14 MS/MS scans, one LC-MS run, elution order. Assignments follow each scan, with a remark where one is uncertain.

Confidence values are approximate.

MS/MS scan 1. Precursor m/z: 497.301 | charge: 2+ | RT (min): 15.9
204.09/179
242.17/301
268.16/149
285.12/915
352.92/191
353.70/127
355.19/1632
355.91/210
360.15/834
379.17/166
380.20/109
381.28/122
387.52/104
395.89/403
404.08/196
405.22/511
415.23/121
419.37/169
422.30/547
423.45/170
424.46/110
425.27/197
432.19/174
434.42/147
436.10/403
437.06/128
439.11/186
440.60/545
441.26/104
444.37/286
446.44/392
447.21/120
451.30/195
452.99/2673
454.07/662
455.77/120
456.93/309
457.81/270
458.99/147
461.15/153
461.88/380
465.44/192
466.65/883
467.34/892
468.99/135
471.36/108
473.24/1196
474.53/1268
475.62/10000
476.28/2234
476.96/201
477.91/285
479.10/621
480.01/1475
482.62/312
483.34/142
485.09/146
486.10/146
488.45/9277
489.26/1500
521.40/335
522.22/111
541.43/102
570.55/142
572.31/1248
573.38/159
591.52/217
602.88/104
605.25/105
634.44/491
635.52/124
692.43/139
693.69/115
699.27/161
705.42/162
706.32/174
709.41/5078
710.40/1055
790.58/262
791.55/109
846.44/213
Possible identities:
1. IK[Carbamyl]HVLRNA 70%
2. [Carbamyl]-IKHVLRNA 20%
Species: Bacillus subtilis
Annotation (first sequence): prec-H2O++ 488.45; y_6 709.41; b_7++ 452.99; y_6++ 355.19; y_5 572.31; y_4 473.24; y_6 iso1 710.40; b_2 285.12; y_3 360.15; b_3 422.30; b_3-NH3 405.22; b_5 634.44; b_4 521.40; b_6 790.58; b_3 iso1 423.45; y_5 iso1 573.38; b_5 iso1 635.52; b_4 iso1 522.22; b_6 iso1 791.55

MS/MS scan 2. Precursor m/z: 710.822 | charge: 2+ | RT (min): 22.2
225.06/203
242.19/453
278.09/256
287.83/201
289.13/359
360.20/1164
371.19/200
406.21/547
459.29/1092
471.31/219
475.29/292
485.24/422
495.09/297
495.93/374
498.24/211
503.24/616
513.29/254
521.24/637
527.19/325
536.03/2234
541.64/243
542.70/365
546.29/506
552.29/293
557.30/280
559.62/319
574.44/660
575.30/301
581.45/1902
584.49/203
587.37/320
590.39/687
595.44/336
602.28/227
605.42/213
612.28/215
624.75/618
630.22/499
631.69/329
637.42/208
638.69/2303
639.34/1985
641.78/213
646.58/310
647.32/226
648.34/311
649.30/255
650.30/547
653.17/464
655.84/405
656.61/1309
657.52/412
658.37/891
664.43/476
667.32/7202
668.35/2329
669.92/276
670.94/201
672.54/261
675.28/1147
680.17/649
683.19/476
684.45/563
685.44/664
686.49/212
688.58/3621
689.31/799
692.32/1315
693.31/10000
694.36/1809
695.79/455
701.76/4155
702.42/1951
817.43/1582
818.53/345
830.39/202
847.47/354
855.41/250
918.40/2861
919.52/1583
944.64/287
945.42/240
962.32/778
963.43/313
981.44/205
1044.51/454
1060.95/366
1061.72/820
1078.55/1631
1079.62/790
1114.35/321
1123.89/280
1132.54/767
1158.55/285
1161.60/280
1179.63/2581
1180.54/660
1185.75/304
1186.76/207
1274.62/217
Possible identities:
1. [Carbamidomethyl]-SPTC[Carbamidomethyl]TDQDVAAAK 35%
Annotation: prec-H2O++ 701.76; y_9 918.40; y_11 1179.63; y_12++ 638.69; y_7 702.42; y_11-H2O++ 581.45; y_10 1078.55; y_9 iso1 919.52; y_8 817.43; y_4 360.20; y_5 459.29; y_10 iso1 1079.62; b_8 962.32; b_10 1132.54; y_6 574.44; y_11 iso1 1180.54; b_4 503.24; y_7-H2O 684.45; b_9-NH3 1044.51; b_2 242.19; b_4-H2O 485.24; y_3 289.13; b_7 847.47; y_8 iso1 818.53; b_8 iso1 963.43; y_6 iso1 575.30; a_4 475.29; y_11-H2O 1161.60; y_6-NH3 557.30; b_12 1274.62; b_7-NH3 830.39

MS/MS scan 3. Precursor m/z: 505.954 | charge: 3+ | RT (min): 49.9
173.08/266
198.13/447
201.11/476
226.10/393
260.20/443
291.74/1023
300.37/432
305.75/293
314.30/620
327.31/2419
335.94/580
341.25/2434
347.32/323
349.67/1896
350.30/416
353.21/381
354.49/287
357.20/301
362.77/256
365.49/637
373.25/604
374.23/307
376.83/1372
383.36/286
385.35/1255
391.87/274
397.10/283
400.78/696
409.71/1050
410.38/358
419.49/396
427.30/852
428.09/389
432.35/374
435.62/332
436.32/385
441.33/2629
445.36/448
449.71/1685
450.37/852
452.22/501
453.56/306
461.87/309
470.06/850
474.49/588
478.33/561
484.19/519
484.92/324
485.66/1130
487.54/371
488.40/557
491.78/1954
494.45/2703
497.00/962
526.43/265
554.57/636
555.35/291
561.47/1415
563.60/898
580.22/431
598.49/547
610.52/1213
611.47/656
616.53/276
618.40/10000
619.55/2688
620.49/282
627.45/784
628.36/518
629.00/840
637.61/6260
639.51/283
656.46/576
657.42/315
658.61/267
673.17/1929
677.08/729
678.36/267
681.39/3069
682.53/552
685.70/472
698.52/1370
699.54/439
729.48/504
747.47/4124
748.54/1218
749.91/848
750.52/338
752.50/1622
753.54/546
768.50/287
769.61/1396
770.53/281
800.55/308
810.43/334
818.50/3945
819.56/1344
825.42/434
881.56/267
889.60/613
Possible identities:
1. [Carbamyl]-KADRIAAEGSTLIK 55%
2. K[Carbamyl]ADRIAAEGSTLIK 35%
Species: Bacillus subtilis
Annotation (first sequence): y_6 618.40; y_12++ 637.61; y_7 747.47; y_8 818.50; b_6-NH3 681.39; y_6 iso1 619.55; b_3-NH3 341.25; y_13++ 673.17; b_6++ 349.67; b_8++ 449.71; b_7-NH3 752.50; y_5 561.47; b_7 769.61; b_6 698.52; y_8 iso1 819.56; b_7++ 385.35; y_7 iso1 748.54; y_8++ 409.71; b_11-H2O++ 563.60; b_12++ 629.00; b_5 627.45; y_9 889.60; y_4 474.49; b_6-NH3 iso1 682.53; b_7-NH3 iso1 753.54; y_9++ 445.36; y_2 260.20; b_6 iso1 699.54; b_7 iso1 770.53

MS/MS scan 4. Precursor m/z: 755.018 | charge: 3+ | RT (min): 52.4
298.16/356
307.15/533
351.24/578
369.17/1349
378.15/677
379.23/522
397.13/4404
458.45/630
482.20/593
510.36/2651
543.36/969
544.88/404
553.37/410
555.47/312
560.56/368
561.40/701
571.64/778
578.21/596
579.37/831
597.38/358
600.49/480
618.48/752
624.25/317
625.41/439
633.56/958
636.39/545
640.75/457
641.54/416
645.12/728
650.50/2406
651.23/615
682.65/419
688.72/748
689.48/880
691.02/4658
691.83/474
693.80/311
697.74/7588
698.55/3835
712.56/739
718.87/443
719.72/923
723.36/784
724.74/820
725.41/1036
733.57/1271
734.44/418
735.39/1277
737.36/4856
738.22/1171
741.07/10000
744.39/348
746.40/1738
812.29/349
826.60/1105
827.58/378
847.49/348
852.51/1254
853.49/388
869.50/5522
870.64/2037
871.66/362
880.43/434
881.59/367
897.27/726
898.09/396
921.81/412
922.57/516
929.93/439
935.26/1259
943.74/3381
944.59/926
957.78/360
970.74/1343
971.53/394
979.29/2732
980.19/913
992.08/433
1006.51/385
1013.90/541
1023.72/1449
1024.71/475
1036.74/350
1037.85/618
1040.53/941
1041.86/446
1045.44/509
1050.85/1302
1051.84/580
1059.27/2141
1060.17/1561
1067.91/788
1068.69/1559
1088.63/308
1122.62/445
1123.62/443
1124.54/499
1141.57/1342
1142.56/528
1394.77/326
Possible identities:
1. [Carbamyl]-VGDRVAVEPGVTC[Carbamidomethyl]GRC[Carbamidomethyl]EAC[Carbamidomethyl]K 75%
Annotation: y_12++ 697.74; b_8 869.50; b_17++ 943.74; b_18++ 979.29; y_17+++ or y_5-NH3 650.50; b_19++ 1059.27; b_8 iso1 870.64; b_10 or y_18-H2O++ 1023.72; y_9 1141.57; b_8-NH3 852.51; y_8 1040.53; y_3 378.15; y_2 307.15; y_9 iso1 1142.56; y_9-NH3 1124.54; b_11 1122.62; y_7 880.43; b_8-NH3 iso1 853.49; y_15++ 847.49; y_12 1394.77

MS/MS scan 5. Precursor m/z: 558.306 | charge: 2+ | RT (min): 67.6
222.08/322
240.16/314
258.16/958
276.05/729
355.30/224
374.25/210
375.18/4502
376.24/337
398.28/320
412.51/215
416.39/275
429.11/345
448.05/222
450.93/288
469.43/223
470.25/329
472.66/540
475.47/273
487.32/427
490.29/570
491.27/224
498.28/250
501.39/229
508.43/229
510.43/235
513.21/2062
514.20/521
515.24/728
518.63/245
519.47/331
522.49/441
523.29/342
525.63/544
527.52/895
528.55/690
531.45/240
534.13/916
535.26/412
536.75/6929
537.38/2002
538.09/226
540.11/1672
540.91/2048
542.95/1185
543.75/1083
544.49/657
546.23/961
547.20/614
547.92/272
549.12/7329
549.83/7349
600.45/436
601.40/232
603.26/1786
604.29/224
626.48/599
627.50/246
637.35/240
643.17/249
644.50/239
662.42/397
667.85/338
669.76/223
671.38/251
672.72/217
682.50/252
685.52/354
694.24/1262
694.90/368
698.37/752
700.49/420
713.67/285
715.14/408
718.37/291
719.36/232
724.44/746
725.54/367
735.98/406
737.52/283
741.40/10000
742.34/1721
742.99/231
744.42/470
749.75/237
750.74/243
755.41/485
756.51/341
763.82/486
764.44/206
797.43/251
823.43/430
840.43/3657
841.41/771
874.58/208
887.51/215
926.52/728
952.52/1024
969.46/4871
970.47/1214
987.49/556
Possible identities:
1. [Carbamyl]-VVRDLDVEK 85%
Formula: C47H82N14O17; Species: Bacillus subtilis; Stretches of unproven order: V1-R3
Annotation: b_6 741.40; prec-H2O++ 549.12; b_8 969.46; y_3 375.18; b_7 840.43; b_4 513.21; y_5 603.26; b_6 iso1 742.34; b_8 iso1 970.47; b_8-NH3 952.52; y_2-H2O 258.16; b_7 iso1 841.41; y_2 276.05; y_4 490.29; b_4 iso1 514.20; b_7-NH3 823.43; y_3 iso1 376.24; b_3 398.28; y_6 718.37; y_4 iso1 491.27; y_5 iso1 604.29

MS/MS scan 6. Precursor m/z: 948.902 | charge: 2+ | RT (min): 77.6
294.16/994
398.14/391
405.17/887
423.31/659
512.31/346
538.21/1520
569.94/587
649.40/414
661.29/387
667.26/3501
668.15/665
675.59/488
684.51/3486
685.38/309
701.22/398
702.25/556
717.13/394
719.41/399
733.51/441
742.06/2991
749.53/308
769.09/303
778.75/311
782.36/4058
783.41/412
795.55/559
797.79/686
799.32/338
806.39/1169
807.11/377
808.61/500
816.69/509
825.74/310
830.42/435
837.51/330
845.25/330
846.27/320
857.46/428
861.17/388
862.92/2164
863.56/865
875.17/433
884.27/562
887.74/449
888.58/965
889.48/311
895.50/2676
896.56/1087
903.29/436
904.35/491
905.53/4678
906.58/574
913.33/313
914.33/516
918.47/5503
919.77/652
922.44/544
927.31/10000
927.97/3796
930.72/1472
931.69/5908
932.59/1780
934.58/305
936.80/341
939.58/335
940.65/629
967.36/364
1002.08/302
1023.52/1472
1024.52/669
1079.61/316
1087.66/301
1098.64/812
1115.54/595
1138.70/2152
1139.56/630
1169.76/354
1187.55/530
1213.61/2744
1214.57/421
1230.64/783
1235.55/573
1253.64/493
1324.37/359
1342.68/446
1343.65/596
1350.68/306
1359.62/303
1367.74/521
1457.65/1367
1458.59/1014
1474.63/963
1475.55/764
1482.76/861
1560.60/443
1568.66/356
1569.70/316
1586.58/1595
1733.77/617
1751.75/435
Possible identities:
1. [Carbamyl]-EIEDNDDKIDEDEFK 85%
Formula: C78H117N19O36; Species: Bacillus subtilis; Stretches of unproven order: F14-K15
Annotation: y_6 782.36; y_5 667.26; y_11++ 684.51; y_12++ or b_6-NH3 742.06; b_10-NH3 1213.61; y_7 895.50; y_14++ 862.92; y_9 1138.70; b_13-NH3 1586.58; y_4 538.21; y_8 1023.52; b_12-NH3 1457.65; y_13++ 806.39; y_7 iso1 896.56; b_12-NH3 iso1 1458.59; y_2 294.16; b_12 1474.63; y_3-H2O 405.17; y_12 1482.76; b_9-NH3 1098.64; b_10 1230.64; b_12 iso1 1475.55; y_8 iso1 1024.52; y_5 iso1 668.15; y_3 423.31; y_9 iso1 1139.56; b_14-NH3 1733.77; b_9 1115.54; y_9++ 569.94; y_10-H2O 1235.55; y_11 1367.74; y_10 1253.64; b_11-NH3 1342.68; b_10-NH3 iso1 1214.57; y_5-H2O 649.40; y_6 iso1 783.41; y_11-NH3 1350.68; b_11 1359.62

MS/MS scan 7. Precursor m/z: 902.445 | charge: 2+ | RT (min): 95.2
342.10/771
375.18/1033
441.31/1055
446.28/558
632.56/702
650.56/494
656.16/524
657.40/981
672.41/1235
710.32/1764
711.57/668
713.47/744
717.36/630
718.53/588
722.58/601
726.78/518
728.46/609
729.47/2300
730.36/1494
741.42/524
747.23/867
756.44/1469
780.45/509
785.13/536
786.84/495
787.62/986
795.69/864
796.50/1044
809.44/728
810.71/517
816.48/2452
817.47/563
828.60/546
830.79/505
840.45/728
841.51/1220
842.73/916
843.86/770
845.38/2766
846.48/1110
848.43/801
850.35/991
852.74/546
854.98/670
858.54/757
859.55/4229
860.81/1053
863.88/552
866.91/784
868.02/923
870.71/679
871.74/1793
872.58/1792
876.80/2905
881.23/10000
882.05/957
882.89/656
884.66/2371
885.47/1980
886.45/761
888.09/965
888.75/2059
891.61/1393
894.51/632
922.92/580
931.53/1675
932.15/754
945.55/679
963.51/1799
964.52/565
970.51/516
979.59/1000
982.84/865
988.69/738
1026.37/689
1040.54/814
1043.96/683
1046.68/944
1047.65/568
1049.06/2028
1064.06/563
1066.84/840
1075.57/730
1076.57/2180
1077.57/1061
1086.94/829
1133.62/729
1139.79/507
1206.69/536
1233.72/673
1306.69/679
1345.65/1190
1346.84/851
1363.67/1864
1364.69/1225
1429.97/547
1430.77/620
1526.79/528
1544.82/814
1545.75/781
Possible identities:
1. [Carbamyl]-GIQVGTEIM[Oxidation]SGPEADIK 85%
Formula: C75H126N20O29S; Species: Bacillus subtilis; Stretches of unproven order: G1-Q3, T6-E7, P12-E13, I16-K17
Annotation: y_8 816.48; y_7 729.47; y_10 1076.57; y_13 1363.67; y_9 963.51; b_7-H2O 710.32; y_6 672.41; y_13 iso1 1364.69; b_8 841.51; y_13-H2O 1345.65; y_10 iso1 1077.57; b_4 441.31; y_3 375.18; y_13-H2O iso1 1346.84; b_15 1544.82; b_15 iso1 1545.75; b_3 342.10; b_10 1075.57; y_12 1306.69; y_9-H2O 945.55; b_7 728.46; y_9 iso1 964.52; y_8 iso1 817.47; y_4 446.28; b_15-H2O 1526.79; b_9-H2O 970.51

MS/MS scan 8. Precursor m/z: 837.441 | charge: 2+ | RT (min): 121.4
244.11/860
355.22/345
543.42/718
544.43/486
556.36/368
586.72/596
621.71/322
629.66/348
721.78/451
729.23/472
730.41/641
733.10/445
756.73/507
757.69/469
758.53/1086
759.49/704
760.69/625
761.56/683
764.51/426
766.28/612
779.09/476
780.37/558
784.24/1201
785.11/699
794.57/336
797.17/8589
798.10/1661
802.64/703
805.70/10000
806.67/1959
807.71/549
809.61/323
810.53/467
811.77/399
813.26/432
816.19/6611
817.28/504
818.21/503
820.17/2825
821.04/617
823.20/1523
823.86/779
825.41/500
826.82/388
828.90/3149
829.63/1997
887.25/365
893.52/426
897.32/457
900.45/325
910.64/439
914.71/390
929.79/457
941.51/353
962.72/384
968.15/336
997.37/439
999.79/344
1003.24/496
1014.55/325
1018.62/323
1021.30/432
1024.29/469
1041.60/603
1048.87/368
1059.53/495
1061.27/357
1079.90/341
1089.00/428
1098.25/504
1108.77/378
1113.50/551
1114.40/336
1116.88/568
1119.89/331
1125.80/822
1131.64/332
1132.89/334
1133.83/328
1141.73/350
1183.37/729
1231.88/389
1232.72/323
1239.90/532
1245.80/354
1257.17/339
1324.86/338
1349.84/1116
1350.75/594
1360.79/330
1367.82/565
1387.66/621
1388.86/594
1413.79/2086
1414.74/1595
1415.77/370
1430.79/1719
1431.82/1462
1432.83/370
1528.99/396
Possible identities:
1. [Carbamyl]-RNEILQLMM[Oxidation]IEPK 55%
Annotation: b_6 797.17; b_11-NH3 1413.79; b_11 1430.79; b_6 iso1 798.10; b_11-NH3 iso1 1414.74; b_11 iso1 1431.82; y_2 244.11; b_8 1041.60; b_6-NH3 780.37; b_7 910.64; b_7-NH3 893.52; b_4 556.36; y_3-H2O 355.22; y_11 1360.79

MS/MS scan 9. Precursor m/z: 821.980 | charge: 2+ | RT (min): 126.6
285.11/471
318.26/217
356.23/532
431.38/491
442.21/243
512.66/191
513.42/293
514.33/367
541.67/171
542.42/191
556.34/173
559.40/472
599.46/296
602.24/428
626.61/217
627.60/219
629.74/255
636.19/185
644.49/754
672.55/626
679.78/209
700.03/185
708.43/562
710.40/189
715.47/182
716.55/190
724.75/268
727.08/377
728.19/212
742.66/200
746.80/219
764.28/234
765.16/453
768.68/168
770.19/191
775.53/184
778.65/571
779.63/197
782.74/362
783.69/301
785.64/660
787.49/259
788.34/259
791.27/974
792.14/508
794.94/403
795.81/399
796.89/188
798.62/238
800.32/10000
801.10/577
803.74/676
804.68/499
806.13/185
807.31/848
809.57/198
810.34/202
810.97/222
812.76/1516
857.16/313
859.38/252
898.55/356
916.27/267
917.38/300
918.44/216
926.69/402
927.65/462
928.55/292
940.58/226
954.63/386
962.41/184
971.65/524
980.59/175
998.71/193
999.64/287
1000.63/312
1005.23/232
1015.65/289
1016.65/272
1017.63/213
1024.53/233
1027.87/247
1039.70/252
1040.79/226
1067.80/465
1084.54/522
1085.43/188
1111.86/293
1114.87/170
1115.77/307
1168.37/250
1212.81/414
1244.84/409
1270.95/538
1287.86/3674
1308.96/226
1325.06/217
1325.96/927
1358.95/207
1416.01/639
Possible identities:
1. NLGAPYELLLQIK[Carbamyl]K 80%
2. NLGAPYELLLQIKK[Carbamyl] 5%
Species: Bacillus subtilis
Annotation (first sequence): y_10 1287.86; prec-H2O++ 812.76; b_12 1325.96; y_10++ 644.49; y_6 785.64; y_5 672.55; b_4 356.23; b_9 971.65; y_3 431.38; y_4 559.40; b_11 1212.81; b_9-NH3 954.63; b_6-NH3 599.46; y_2 318.26; y_11 1358.95

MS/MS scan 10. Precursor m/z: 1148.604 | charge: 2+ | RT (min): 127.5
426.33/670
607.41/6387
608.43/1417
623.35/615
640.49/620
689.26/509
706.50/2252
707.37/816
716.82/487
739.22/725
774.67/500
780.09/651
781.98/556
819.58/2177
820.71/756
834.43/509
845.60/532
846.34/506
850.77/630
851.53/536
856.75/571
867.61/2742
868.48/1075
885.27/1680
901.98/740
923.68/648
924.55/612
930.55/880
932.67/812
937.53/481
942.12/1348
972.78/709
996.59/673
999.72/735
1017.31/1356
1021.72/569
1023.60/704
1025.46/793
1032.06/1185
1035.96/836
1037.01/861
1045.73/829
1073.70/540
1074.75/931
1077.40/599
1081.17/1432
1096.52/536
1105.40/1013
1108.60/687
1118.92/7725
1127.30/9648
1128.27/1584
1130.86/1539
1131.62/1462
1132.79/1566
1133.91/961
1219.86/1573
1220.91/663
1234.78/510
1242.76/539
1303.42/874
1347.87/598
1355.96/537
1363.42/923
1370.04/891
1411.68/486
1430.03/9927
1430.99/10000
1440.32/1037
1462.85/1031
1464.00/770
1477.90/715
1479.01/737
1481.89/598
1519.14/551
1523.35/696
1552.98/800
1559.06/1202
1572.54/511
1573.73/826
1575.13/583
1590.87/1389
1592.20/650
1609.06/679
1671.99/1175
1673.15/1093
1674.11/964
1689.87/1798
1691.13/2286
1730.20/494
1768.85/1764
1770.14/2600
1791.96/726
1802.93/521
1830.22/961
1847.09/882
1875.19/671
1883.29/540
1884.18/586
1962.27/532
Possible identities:
1. [Carbamidomethyl]-AVADNPNQPLSSLLLVTETEK 60%
Annotation: y_13 iso1 1430.99; y_13 1430.03; y_5 607.41; b_8 867.61; y_6 706.50; y_7 819.58; b_16 1689.87; y_16 1768.85; y_16++ 885.27; y_11 1219.86; y_10 1132.79; b_15 1590.87; y_17++ 942.12; y_15 1671.99; y_15 iso1 1673.15; b_8 iso1 868.48; y_10 iso1 1133.91; y_9 1045.73; y_6 iso1 707.37; y_8 932.67; y_7 iso1 820.71; b_14 iso1 1479.01; y_18++ 999.72; b_14 1477.90; y_11 iso1 1220.91; b_13-NH3 1347.87; y_17 iso1 1884.18; y_17 1883.29; b_12-NH3 1234.78

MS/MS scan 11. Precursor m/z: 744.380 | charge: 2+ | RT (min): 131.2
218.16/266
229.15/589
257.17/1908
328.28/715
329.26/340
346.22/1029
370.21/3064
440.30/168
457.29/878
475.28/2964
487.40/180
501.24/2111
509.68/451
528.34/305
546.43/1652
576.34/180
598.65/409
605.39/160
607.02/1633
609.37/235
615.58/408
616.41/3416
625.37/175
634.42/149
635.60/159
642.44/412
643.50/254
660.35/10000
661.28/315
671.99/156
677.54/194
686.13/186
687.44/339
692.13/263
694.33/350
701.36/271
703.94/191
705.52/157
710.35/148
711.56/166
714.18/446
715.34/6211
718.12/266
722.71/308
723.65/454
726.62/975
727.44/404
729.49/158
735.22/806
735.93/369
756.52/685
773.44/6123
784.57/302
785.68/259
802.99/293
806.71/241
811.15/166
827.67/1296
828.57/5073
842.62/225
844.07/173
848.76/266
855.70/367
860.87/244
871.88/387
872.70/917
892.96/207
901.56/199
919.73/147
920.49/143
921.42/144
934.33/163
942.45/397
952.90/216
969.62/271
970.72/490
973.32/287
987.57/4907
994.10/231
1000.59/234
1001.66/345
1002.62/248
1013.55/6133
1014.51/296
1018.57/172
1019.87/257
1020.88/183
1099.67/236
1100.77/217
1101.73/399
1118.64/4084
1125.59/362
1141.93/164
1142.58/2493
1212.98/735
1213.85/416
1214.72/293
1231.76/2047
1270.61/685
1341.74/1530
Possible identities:
1. [Carbamyl]-GGVIMDVINAEQAK 90%
Formula: C62H106N18O22S; Species: Bacillus subtilis; Stretches of unproven order: G1-V3
Annotation: y_6 660.35; b_7 715.34; b_10 1013.55; y_7 773.44; b_8 828.57; y_9 987.57; y_10 1118.64; b_6 or y_11++ 616.41; b_4 370.21; y_4 475.28; b_11 1142.58; b_5 501.24; y_11 1231.76; b_3 257.17; y_5 546.43; b_13 1341.74; y_3 346.22; y_8 872.70; y_4-H2O 457.29; prec-H2O++ 735.22; y_3-H2O 328.28; y_7-NH3 756.52; b_12 1270.61; a_3 229.15; y_6-H2O 642.44; b_9 942.45; b_11-NH3 1125.59; a_7 687.44; y_6 iso1 661.28; y_5-H2O 528.34; b_10 iso1 1014.51; y_9-H2O 969.62; y_2 218.16

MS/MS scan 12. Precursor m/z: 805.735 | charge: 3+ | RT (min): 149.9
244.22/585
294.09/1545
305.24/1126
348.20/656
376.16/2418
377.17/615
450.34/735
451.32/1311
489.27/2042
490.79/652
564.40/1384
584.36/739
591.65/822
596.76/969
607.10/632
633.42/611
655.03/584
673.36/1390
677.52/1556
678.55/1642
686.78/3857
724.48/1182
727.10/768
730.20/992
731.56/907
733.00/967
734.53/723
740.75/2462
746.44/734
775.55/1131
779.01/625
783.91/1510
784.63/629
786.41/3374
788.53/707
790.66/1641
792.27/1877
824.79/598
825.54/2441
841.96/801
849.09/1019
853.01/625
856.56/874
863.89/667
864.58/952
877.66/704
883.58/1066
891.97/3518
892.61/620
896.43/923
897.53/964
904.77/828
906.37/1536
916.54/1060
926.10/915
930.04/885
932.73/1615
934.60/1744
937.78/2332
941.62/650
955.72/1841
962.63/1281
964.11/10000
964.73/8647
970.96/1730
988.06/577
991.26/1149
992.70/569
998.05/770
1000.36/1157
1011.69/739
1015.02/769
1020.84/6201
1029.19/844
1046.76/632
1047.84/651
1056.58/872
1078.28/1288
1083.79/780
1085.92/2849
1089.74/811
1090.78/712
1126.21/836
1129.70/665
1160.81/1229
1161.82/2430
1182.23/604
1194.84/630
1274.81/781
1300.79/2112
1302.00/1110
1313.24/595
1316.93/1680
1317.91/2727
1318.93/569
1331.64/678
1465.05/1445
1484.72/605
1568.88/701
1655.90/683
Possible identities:
1. [Carbamyl]-FNAIGSGFSGGLAALC[Carbamidomethyl]RNYGLQV 40%
Annotation: y_19++ 964.11; y_20++ 1020.84; y_17++ 891.97; b_21++ 1085.92; b_3 376.16; b_4 489.27; b_9-H2O 906.37; b_16++ 783.91; b_7-NH3 673.36; b_19++ 1000.36; b_2 305.24; a_9 896.43; b_20++ 1029.19; y_20-H2O++ 1011.69; y_14++ 746.44; a_3 348.20; b_17-H2O++ 853.01; b_3 iso1 377.17; b_6 633.42

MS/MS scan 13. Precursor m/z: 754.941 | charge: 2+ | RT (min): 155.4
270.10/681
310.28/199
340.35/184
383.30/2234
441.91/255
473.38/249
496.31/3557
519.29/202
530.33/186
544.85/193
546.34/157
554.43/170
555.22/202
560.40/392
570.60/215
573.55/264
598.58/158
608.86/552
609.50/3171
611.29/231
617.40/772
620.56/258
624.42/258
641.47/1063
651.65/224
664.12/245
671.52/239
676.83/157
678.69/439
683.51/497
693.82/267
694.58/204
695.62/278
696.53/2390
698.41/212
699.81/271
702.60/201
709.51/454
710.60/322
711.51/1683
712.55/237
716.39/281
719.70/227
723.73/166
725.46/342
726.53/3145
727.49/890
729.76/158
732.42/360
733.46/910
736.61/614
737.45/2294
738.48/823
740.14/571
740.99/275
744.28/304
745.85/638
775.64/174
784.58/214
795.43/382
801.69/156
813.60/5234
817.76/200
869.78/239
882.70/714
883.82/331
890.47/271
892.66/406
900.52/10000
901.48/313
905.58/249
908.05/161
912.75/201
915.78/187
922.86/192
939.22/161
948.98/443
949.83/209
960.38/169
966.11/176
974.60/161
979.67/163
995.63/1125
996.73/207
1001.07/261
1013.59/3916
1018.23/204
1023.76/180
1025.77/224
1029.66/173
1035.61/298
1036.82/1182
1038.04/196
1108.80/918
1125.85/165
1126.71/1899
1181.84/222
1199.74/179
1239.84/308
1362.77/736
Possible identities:
1. [Carbamyl]-LLIILSPVGSYYK 90%
Formula: C73H117N15O19; Species: Bacillus subtilis; Stretches of unproven order: L1-L2
Annotation: y_8 900.52; y_7 813.60; y_9 1013.59; b_4 496.31; b_5 609.50; b_6 696.53; b_3 383.30; y_10 1126.71; b_10 1036.82; y_9-H2O 995.63; y_5 617.40; b_12 1362.77; b_8 892.66; y_4 560.40; y_7-H2O 795.43; y_8 iso1 901.48; y_11 1239.84; y_6 716.39; y_11++ 620.56; y_3 473.38; b_11-H2O 1181.84; y_6-H2O 698.41; y_9-H2O iso1 996.73; y_2 310.28; b_11 1199.74

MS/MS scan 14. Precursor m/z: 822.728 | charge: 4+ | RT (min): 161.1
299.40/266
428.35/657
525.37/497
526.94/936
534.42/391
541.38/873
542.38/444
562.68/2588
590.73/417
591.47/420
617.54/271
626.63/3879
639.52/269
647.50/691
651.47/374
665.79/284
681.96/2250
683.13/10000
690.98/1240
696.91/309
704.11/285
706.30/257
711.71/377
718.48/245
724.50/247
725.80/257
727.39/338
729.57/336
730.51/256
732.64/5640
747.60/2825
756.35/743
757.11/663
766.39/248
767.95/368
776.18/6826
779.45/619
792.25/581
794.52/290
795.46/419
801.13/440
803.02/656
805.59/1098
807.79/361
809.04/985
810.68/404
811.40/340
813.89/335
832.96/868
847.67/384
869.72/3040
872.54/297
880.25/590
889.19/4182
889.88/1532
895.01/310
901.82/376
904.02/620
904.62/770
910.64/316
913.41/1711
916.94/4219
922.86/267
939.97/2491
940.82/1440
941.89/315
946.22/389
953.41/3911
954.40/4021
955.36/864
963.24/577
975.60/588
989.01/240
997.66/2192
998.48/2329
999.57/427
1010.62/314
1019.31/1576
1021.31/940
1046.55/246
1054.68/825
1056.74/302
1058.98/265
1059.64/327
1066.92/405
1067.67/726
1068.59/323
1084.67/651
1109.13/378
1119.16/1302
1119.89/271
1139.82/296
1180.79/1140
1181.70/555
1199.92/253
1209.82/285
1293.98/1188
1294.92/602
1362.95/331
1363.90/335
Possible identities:
1. [Carbamyl]-ALAELPSREGLLSMLLSVLQAPVRNLALAAK 80%
Annotation: y_13++ 683.13; y_15++ 776.18; y_14++ 732.64; y_26+++ 916.94; y_17++ 889.19; y_27+++ or y_18++ 954.40; y_12++ 626.63; b_16++ 869.72; y_11++ 562.68; y_19++ 998.48; b_17++ 913.41; b_19++ 1019.31; b_13++ 690.98; b_11 1180.79; y_29+++ 1021.31; y_10++ 526.94; b_5 541.38; y_16++ 832.96; y_20++ 1054.68; b_10 1067.67; b_4 428.35; b_11 iso1 1181.70; b_10 iso1 1068.59; b_9 1010.62; y_22++ 1139.82

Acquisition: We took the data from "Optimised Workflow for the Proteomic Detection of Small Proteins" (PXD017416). Taxon: Bacillus subtilis subsp. subtilis str. 168. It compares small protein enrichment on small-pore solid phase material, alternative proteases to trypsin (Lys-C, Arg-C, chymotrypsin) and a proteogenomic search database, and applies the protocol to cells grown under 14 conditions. The sample: strain: 168 trp+; material: cells; extract: Lys-C digest; method: LTQ Orbitrap Elite, CID. Cleavage enzyme: trypsin. Fragmentation technique: CID. Fragment tolerance: 0.5 m/z.